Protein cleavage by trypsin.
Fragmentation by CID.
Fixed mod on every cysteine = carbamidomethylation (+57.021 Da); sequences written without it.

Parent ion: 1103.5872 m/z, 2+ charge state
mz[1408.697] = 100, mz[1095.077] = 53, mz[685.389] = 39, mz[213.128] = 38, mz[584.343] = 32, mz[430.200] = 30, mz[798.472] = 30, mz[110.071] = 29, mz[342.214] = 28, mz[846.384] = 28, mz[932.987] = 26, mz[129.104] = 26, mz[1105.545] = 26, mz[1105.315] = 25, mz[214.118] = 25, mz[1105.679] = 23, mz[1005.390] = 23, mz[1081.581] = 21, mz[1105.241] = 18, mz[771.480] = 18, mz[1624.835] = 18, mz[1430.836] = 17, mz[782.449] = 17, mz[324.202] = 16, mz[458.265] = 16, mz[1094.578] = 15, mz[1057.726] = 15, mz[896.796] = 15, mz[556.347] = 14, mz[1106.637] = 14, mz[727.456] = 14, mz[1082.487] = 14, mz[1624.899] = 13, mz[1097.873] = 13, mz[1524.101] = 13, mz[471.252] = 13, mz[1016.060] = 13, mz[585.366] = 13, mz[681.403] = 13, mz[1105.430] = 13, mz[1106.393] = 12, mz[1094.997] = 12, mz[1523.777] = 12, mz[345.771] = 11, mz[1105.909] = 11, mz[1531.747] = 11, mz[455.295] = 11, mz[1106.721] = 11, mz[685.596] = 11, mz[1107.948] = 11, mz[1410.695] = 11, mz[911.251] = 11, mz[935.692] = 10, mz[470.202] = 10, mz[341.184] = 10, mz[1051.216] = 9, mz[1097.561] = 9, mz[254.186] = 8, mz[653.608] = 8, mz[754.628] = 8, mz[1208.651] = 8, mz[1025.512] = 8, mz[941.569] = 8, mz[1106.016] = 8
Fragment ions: 110.071 -> H immonium, 214.118 -> b(2), 324.202 -> b(3)-18, 342.214 -> b(3), 455.295 -> b(4), 556.347 -> a(5), 584.343 -> b(5), 685.389 -> b(6), 798.472 -> b(7), 932.987 -> y(16)^2, 1094.578 -> precursor-18^2, 1095.077 -> precursor-17^2, 1408.697 -> y(12), 1531.747 -> b(13)-17
Candidate peptides:
- NVKIETLPCHQEVELAAVR (90%)
Chemical formula: C95H160N28O30S; Theoretical neutral mass: 2205.1576 Da; Mass error: +1.0 ppm; Share of listed intensity explained: 37%; Backbone bonds with an ion: 6 of 18; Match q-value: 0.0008